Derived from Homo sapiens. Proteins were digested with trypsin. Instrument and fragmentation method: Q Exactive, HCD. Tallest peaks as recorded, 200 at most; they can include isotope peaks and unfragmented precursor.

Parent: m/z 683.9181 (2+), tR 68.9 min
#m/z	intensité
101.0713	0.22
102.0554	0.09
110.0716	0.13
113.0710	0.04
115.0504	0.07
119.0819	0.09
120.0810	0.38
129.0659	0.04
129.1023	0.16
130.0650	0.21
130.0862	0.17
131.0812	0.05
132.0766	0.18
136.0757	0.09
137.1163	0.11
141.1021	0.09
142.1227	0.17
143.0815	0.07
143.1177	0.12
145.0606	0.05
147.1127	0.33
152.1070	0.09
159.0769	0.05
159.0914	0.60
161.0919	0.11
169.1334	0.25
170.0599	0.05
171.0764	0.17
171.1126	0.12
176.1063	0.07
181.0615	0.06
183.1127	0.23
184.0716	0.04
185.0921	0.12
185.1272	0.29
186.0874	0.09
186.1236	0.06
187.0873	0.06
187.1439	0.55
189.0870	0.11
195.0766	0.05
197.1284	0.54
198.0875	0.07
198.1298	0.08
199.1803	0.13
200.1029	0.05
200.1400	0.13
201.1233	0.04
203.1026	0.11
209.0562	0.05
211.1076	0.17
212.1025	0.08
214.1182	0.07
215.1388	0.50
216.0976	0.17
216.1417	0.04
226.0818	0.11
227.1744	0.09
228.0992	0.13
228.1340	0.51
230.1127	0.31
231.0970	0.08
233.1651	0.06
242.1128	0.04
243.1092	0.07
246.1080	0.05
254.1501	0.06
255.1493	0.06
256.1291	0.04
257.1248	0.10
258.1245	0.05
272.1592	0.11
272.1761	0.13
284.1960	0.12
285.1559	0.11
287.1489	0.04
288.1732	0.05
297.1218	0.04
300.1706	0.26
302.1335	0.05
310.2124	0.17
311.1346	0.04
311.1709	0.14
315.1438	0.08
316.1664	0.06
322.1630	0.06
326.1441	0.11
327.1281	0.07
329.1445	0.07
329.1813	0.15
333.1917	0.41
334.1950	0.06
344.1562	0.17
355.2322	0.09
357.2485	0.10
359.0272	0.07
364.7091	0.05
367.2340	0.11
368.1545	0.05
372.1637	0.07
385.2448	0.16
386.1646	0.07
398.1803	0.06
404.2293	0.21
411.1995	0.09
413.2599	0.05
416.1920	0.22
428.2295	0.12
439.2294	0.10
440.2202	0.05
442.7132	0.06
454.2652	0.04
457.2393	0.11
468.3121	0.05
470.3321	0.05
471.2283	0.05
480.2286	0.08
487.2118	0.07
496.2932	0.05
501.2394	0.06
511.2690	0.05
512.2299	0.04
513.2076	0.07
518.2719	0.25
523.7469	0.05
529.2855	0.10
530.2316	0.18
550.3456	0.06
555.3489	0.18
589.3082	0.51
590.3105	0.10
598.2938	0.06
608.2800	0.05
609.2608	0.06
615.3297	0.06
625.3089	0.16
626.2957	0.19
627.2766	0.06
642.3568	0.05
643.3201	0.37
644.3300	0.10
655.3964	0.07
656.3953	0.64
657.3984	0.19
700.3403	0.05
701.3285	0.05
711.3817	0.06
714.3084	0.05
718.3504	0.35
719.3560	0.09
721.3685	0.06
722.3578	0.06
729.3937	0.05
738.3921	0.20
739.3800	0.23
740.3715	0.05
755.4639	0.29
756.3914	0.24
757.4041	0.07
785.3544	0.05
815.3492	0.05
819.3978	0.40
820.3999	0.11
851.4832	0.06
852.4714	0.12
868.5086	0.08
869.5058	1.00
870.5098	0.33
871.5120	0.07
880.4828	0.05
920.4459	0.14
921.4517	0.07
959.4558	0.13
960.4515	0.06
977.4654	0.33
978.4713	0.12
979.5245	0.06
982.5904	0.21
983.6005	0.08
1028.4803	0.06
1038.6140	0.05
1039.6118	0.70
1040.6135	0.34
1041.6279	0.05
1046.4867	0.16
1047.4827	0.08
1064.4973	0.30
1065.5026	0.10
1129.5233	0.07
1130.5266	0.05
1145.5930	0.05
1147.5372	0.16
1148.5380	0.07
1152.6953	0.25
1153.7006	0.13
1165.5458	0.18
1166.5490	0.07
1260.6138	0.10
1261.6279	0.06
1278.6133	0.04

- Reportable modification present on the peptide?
  Yes. On the peptide: a heavy SILAC label on R13.

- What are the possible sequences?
  - LTLGINVTSIAVR(+10.01), 0.99

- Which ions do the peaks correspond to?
  m/z 185.13: y1
m/z 284.20: y2
m/z 355.23: y3
m/z 468.31: y4
m/z 555.35: y5
m/z 656.40: y6
m/z 755.46: y7
m/z 869.51: y8
m/z 982.59: y9
m/z 1039.61: y10
m/z 1152.70: y11
m/z 215.14: b2
m/z 385.24: b4
m/z 197.13: b2-18
m/z 310.21: b3-18
m/z 367.23: b4-18
m/z 187.14: a2
m/z 357.25: a4
m/z 254.15: internal TLG-18
m/z 272.16: internal TLG
m/z 285.16: internal GIN
m/z 198.13: b2-18 iso1
m/z 216.14: b2 iso1
m/z 657.40: y6 iso1
m/z 870.51: y8 iso1
m/z 871.51: y8 iso2
m/z 983.60: y9 iso1
m/z 1040.61: y10 iso1
m/z 1153.70: y11 iso1